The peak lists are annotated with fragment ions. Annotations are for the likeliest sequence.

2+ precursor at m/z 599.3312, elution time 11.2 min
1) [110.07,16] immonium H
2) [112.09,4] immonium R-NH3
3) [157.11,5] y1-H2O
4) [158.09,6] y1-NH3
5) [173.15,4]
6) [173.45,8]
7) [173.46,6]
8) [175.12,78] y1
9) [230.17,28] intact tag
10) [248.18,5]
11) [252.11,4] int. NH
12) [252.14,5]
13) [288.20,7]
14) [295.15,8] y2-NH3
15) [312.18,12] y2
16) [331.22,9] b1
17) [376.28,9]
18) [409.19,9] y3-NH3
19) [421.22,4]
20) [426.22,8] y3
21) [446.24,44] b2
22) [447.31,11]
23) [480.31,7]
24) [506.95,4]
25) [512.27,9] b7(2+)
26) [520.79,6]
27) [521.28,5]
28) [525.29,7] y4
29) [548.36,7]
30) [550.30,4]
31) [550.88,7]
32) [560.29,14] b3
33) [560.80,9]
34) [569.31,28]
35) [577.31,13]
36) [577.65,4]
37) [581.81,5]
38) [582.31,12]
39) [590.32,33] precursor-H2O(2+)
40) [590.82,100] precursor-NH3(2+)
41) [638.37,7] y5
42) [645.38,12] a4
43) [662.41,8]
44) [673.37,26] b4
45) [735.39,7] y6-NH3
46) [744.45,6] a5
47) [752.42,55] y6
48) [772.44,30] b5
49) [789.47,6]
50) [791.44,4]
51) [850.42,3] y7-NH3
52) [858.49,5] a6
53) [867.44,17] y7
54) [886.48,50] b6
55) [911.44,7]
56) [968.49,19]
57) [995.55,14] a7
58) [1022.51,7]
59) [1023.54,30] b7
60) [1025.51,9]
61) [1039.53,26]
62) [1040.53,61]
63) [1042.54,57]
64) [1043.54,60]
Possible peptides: {"[TMT6plex]-TDNLVNHR": 0.99}
Theoretical neutral mass: 1196.6465 Da; Error: +1.1 ppm; Explained intensity: 60%; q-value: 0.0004; Taxon: Homo sapiens; Precursor neutral mass: 1196.648 Da; Order not fixed by the main ion series: none
Looks chimeric with: [TMT6plex]-IHM[Oxidation]GSC[Carbamidomethyl]AENTAK[TMT6plex] (3+), giving y1 376.28, y2 447.31, b2 480.31, y3 548.36, y4 662.41, y5 791.44, y7 1022.51

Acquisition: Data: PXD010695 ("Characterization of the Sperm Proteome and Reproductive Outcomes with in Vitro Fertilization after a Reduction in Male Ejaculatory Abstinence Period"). Sampled organism(s): Homo sapiens. The protease here was trypsin. Instrument used: Orbitrap Fusion. Fragmentation used: HCD.